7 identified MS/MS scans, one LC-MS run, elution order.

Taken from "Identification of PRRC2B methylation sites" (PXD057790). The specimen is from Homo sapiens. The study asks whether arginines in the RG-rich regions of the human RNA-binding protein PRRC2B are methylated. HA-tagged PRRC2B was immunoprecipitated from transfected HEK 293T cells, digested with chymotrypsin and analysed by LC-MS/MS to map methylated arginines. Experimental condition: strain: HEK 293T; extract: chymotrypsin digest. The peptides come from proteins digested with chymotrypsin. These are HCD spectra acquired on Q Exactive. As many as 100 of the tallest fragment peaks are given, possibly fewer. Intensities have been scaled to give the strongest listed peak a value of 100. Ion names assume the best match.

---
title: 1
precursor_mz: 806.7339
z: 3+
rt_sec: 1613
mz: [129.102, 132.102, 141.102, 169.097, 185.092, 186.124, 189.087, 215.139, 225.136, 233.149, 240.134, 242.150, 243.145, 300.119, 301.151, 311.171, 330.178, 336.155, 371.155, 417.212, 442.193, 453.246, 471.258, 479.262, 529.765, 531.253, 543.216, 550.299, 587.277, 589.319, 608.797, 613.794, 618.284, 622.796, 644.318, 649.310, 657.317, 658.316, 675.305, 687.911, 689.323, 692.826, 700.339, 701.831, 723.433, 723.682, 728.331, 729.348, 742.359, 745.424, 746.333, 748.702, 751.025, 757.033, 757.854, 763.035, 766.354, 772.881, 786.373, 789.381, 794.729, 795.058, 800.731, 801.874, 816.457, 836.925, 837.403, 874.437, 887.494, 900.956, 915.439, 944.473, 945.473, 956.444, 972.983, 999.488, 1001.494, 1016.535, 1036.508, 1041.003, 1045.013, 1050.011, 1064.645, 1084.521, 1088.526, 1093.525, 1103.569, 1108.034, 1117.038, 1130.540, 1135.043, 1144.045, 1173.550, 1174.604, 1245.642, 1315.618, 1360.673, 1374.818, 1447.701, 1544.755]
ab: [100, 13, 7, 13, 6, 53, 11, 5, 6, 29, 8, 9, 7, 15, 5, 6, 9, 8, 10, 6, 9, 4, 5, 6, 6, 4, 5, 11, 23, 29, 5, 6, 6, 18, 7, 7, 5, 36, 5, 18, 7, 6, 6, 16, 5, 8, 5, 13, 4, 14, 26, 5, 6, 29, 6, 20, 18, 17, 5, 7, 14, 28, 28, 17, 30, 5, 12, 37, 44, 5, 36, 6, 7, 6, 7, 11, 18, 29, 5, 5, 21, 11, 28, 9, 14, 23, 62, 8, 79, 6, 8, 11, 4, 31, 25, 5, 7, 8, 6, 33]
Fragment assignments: {"132.10": "y1 +L", "233.15": "y2 +T", "589.32": "y6", "745.42": "y7 +R", "816.46": "y8 +A", "887.49": "y9 +A", "1016.54": "y10 +E", "1103.57": "y11 +S", "1174.60": "y12 +A", "1245.64": "y13 +A", "1360.67": "y14 +D", "1447.70": "y15 +S", "1544.76": "y16 +P", "772.88": "y16^2", "836.93": "y17^2 +K", "900.96": "y19^2 +GA", "944.47": "y20^2 +S", "972.98": "y21^2 +G", "1001.49": "y22^2 +G", "1045.01": "y23^2 +S", "1088.53": "y24^2 +S", "1117.04": "y25^2 +G", "186.12": "b2 +GK", "243.15": "b3 +G", "330.18": "b4 +S", "417.21": "b5 +S", "531.25": "b7 +GG", "618.28": "b8 +S", "675.31": "b9 +G", "874.44": "b11 +AK", "529.77": "b13^2 +PS", "1173.55": "b14 +D", "587.28": "b14^2", "622.80": "b15^2 +A", "1315.62": "b16 +A", "658.32": "b16^2", "701.83": "b17^2 +S", "766.35": "b18^2 +E", "801.87": "b19^2 +A", "915.44": "b21^2 +AR", "999.49": "b23^2 +PA", "1050.01": "b24^2 +T", "1093.53": "b25^2 +S", "1144.05": "b26^2 +T", "215.14": "y2-H2O", "1108.03": "y25-H2O^2", "169.10": "b2-NH3", "225.14": "b3-H2O", "728.33": "b10-H2O", "613.79": "b15-H2O^2", "649.31": "b16-H2O^2", "692.83": "b17-H2O^2", "1041.00": "b24-H2O^2", "1084.52": "b25-H2O^2", "1135.04": "b26-H2O^2", "800.73": "precursor-H2O^3", "185.09": "PS internal", "189.09": "TS internal", "300.12": "PSD internal", "371.16": "PSDA internal", "442.19": "PSDAA internal"}
Ranked matches:
1) GKGSSGGSGAKPSDAASEAARPATSTL - 99%

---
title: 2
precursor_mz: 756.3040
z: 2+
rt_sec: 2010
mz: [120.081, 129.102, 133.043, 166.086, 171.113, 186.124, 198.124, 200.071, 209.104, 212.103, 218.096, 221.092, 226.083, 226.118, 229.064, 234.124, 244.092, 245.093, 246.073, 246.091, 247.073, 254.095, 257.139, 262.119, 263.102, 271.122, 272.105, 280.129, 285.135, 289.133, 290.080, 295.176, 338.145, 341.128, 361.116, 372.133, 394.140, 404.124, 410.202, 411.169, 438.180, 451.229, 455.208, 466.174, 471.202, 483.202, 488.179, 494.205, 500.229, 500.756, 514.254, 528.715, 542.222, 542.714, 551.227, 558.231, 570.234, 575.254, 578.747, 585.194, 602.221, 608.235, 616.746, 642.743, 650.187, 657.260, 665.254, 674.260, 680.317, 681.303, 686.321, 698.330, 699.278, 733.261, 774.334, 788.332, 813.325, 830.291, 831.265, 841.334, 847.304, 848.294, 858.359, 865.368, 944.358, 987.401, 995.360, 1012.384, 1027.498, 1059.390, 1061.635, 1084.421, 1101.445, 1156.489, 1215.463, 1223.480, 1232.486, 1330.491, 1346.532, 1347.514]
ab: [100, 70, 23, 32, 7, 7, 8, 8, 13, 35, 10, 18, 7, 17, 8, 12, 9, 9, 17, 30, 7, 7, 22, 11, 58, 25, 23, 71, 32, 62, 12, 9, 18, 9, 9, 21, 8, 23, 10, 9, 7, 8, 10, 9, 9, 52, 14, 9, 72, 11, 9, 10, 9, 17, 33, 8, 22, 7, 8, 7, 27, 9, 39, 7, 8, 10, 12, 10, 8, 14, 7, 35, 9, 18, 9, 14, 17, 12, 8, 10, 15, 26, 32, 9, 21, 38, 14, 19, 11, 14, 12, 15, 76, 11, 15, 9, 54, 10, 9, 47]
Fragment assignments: {"166.09": "y1 +F", "280.13": "y2 +N", "411.17": "y3 +M", "1012.38": "y8", "1223.48": "y10 +PN", "289.13": "b2 +KC(cam)", "500.23": "b4 +PN", "698.33": "b6 +PT", "858.36": "b7 +C(cam)", "987.40": "b8 +E", "494.21": "b8^2", "1101.45": "b9 +N", "551.23": "b9^2", "1232.49": "b10 +M", "616.75": "b10^2", "1346.53": "b11 +N", "262.12": "y2-H2O", "263.10": "y2-NH3", "394.14": "y3-NH3", "995.36": "y8-NH3", "271.12": "b2-H2O", "272.11": "b2-NH3", "483.20": "b4-NH3", "680.32": "b6-H2O", "681.30": "b6-NH3", "841.33": "b7-NH3", "1084.42": "b9-NH3", "542.22": "b9-H2O^2", "542.71": "b9-NH3^2", "1215.46": "b10-NH3", "608.24": "b10-NH3^2", "665.25": "b11-NH3^2", "212.10": "PN internal", "218.10": "NM-CO internal", "226.08": "EN-H2O internal", "244.09": "EN internal", "246.09": "NM internal", "290.08": "C(cam)E internal", "372.13": "C(cam)PN internal", "404.12": "C(cam)EN internal", "410.20": "PNPT internal", "488.18": "PTC(cam)E internal", "570.23": "PNPTC(cam) internal", "602.22": "PTC(cam)EN internal", "699.28": "PNPTC(cam)E internal", "733.26": "PTC(cam)ENM internal", "120.08": "imm. F", "133.04": "imm. C(cam)"}
Ranked matches:
1) KC(cam)PNPTC(cam)ENMNF - 99%

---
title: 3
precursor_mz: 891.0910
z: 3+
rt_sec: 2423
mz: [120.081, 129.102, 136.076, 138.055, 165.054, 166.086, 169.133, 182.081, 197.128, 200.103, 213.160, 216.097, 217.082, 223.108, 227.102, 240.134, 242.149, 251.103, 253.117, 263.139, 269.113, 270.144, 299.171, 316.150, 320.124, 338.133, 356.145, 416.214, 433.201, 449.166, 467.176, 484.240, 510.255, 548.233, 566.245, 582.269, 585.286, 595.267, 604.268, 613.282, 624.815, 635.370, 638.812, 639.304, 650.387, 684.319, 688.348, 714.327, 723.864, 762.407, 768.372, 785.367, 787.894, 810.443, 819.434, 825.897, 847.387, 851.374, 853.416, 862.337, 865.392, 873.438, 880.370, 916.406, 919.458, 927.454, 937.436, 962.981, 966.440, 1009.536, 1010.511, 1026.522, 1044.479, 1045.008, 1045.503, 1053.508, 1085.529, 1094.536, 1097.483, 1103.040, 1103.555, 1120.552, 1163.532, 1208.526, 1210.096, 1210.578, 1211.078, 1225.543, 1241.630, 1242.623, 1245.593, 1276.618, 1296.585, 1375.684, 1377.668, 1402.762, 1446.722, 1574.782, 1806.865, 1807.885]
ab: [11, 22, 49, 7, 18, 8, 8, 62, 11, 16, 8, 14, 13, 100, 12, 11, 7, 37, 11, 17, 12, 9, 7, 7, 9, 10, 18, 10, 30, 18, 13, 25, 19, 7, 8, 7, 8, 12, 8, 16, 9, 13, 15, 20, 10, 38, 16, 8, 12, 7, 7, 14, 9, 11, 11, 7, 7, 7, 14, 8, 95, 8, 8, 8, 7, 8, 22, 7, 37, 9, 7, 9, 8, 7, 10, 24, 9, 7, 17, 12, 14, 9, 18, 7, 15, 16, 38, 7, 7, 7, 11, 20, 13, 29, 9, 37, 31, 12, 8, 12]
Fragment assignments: {"182.08": "y1 +Y", "253.12": "y2 +A", "510.26": "y4 +KE", "639.30": "y5 +E", "865.39": "y7 +PE", "433.20": "y7^2", "966.44": "y8 +T", "1097.48": "y9 +M", "1225.54": "y10 +Q", "1296.59": "y11 +A", "1053.51": "y18^2", "1103.04": "y19^2 +V", "1211.08": "y21^2 +SE", "251.10": "b2 +SY", "338.13": "b3 +S", "467.18": "b4 +E", "566.25": "b5 +V", "937.44": "b8 +SQR", "1163.53": "b10 +PE", "582.27": "b10^2", "1276.62": "b11 +L", "638.81": "b11^2", "1375.68": "b12 +V", "688.35": "b12^2", "1446.72": "b13 +A", "723.86": "b13^2", "1574.78": "b14 +Q", "787.89": "b14^2", "853.42": "b15^2 +M", "1806.87": "b16 +T", "1245.59": "b22^2", "847.39": "y7-H2O", "604.27": "y10-H2O^2", "1045.01": "y18-NH3^2", "1094.54": "y19-NH3^2", "320.12": "b3-H2O", "449.17": "b4-H2O", "548.23": "b5-H2O", "223.11": "a2", "200.10": "AQ internal", "213.16": "LV internal", "216.10": "SQ internal", "217.08": "SE internal", "227.10": "PE internal", "299.17": "VAQ internal", "316.15": "SEV internal", "356.15": "PEE internal", "484.24": "PEEK internal", "613.28": "PEEKE internal", "684.32": "PEEKEA internal", "136.08": "imm. Y", "1045.50": "y18-NH3^2 isotope"}
Ranked matches:
1) SYSEVSQRPELVAQMTPEEKEAY - 99%

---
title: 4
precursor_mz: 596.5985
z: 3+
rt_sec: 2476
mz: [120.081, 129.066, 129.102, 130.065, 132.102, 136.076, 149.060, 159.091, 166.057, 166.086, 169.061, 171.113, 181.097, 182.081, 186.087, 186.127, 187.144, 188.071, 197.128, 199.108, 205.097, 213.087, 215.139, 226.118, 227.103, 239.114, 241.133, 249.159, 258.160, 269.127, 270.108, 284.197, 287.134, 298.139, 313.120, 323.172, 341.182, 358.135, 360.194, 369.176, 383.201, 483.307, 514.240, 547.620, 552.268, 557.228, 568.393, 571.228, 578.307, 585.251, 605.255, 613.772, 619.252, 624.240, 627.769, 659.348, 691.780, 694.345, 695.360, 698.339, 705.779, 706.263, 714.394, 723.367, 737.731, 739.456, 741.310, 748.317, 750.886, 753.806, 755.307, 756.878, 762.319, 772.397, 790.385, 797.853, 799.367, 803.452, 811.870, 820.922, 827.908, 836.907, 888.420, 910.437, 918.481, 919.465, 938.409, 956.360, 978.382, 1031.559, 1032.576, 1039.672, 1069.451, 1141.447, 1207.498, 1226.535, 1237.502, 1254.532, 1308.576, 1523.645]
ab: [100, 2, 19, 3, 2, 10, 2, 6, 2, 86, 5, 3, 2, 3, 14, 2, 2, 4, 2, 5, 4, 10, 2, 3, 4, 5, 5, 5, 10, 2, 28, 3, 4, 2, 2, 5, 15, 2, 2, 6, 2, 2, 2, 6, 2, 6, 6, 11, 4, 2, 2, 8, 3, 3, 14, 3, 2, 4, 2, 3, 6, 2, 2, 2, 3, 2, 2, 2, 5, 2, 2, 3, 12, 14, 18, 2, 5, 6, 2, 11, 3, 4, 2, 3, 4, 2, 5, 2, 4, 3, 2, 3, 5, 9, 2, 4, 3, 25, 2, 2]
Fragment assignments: {"166.09": "y1 +F", "186.09": "b2 +GQ", "978.38": "b9", "1141.45": "b10 +Y", "571.23": "b10^2", "1254.53": "b11 +I", "627.77": "b11^2", "1523.65": "b14 +PDG", "762.32": "b14^2", "169.06": "b2-NH3", "1237.50": "b11-NH3", "619.25": "b11-NH3^2", "753.81": "b14-NH3^2", "1226.54": "a11", "213.09": "PD internal", "270.11": "PDG internal", "369.18": "PDGV internal", "120.08": "imm. F", "136.08": "imm. Y"}
Ranked matches:
1) GQMSNGEHHYIPDGVF - 90%

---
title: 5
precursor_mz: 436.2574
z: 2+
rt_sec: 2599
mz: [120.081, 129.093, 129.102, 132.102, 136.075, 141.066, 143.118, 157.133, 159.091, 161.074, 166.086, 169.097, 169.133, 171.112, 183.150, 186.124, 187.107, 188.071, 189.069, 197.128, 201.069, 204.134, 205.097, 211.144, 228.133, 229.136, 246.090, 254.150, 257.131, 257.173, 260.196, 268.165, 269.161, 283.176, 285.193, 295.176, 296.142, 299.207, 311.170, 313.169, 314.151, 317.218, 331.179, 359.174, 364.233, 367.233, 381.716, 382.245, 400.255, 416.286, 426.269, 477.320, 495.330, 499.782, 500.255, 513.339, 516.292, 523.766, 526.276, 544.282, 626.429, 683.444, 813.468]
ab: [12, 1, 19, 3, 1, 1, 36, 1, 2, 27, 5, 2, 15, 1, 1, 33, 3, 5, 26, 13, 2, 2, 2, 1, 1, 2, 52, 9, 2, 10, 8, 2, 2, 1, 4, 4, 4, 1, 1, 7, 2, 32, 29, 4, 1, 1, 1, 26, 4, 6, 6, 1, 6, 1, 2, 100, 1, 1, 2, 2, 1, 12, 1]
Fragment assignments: {"132.10": "y1 +L", "260.20": "y2 +K", "317.22": "y3 +G", "416.29": "y4 +V", "513.34": "y5 +P", "257.17": "y5^2", "626.43": "y6 +I", "683.44": "y7 +G", "189.07": "b2 +GM", "246.09": "b3 +G", "359.17": "b4 +I", "299.21": "y3-H2O", "161.07": "a2", "331.18": "a4", "143.12": "GI-CO internal", "169.13": "PV-CO internal", "171.11": "GI internal", "183.15": "IP-CO internal", "186.12": "GK internal", "197.13": "PV internal", "211.14": "IP internal", "254.15": "PVG internal", "268.17": "GIP internal", "285.19": "VGK internal", "367.23": "GIPV internal", "382.25": "PVGK internal"}
Ranked matches:
1) GMGIPVGKL - 99%

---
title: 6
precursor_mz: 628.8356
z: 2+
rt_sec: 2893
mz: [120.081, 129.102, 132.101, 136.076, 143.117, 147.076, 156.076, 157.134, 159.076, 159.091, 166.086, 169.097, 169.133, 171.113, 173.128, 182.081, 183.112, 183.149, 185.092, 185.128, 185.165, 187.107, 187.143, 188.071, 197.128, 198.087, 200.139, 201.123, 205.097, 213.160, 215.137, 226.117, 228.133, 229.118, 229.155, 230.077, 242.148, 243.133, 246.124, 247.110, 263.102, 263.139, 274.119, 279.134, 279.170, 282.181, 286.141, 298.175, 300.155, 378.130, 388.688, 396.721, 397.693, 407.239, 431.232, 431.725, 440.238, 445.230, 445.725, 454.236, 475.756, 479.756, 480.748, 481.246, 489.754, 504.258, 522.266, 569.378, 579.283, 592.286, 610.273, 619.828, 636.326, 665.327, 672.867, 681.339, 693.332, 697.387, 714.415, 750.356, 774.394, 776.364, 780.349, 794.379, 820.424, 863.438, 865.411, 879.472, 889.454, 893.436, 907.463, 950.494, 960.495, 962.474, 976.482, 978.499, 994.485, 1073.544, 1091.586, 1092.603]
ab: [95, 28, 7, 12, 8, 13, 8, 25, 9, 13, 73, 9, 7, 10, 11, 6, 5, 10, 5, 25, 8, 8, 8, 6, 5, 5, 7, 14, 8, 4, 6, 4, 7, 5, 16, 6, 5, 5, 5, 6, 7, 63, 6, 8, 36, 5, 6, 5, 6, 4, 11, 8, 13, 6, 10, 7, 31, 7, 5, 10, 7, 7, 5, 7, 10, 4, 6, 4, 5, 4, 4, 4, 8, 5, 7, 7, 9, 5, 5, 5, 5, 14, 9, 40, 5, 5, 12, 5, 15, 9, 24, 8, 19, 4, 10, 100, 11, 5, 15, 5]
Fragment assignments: {"166.09": "y1 +F", "279.17": "y2 +L", "185.09": "b2 +SP", "298.18": "b3 +I", "522.27": "b5 +SH", "579.28": "b6 +G", "693.33": "b7 +N", "794.38": "b8 +T", "397.69": "b8^2", "907.46": "b9 +I", "454.24": "b9^2", "978.50": "b10 +A", "489.75": "b10^2", "1091.59": "b11 +L", "504.26": "b5-H2O", "776.36": "b8-H2O", "388.69": "b8-H2O^2", "889.45": "b9-H2O", "445.23": "b9-H2O^2", "445.73": "b9-NH3^2", "960.50": "b10-H2O", "480.75": "b10-H2O^2", "879.47": "a9", "619.83": "precursor-H2O^2", "157.13": "IA-CO internal", "173.13": "IS-CO internal", "183.11": "IS-H2O internal", "185.13": "IA internal", "187.14": "TI-CO internal", "197.13": "TI-H2O internal", "201.12": "IS internal", "215.14": "TI internal", "120.08": "imm. F"}
Ranked matches:
1) SPISHGNTIALF - 99%

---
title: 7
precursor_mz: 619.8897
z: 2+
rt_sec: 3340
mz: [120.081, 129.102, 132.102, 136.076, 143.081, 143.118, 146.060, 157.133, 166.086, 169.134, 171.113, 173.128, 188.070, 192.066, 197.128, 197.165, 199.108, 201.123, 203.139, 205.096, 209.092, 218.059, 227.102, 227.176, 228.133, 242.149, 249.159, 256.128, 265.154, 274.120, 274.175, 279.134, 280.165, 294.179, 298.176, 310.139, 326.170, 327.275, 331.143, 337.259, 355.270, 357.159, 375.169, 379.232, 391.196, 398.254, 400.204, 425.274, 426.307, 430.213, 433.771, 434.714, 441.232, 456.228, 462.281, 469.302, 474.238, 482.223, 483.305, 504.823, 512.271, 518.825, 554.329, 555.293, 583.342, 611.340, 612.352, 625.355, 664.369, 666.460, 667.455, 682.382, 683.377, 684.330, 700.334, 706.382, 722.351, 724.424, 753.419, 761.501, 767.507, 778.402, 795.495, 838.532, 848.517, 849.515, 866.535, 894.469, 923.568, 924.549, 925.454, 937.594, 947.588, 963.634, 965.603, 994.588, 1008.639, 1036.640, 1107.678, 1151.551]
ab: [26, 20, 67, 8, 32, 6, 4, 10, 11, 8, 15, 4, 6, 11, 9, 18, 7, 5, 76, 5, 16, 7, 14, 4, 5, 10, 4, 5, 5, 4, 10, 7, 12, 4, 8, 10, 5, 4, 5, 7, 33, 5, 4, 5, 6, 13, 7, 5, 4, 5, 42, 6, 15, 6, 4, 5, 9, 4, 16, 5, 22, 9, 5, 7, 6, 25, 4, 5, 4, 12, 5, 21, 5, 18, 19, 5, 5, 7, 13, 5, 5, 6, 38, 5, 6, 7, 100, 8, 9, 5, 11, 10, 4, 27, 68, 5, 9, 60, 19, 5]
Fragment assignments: {"132.10": "y1 +L", "203.14": "y2 +A", "274.18": "y3 +A", "355.27": "b3 +KIL", "666.46": "b6 +PTL", "795.50": "b7 +E", "398.25": "b7^2", "866.54": "b8 +A", "433.77": "b8^2", "965.60": "b9 +V", "483.31": "b9^2", "1036.64": "b10 +A", "518.83": "b10^2", "1107.68": "b11 +A", "337.26": "b3-H2O", "848.52": "b8-H2O", "849.52": "b8-NH3", "947.59": "b9-H2O", "327.28": "a3", "767.51": "a7", "1008.64": "a10", "143.08": "AA internal", "143.12": "AV-CO internal", "171.11": "AV internal", "199.11": "PT internal", "227.18": "IL internal", "242.15": "AVA internal", "425.27": "ILPT internal", "441.23": "PTLE internal", "512.27": "PTLEA internal", "611.34": "PTLEAV internal"}
Ranked matches:
1) KILPTLEAVAAL - 99%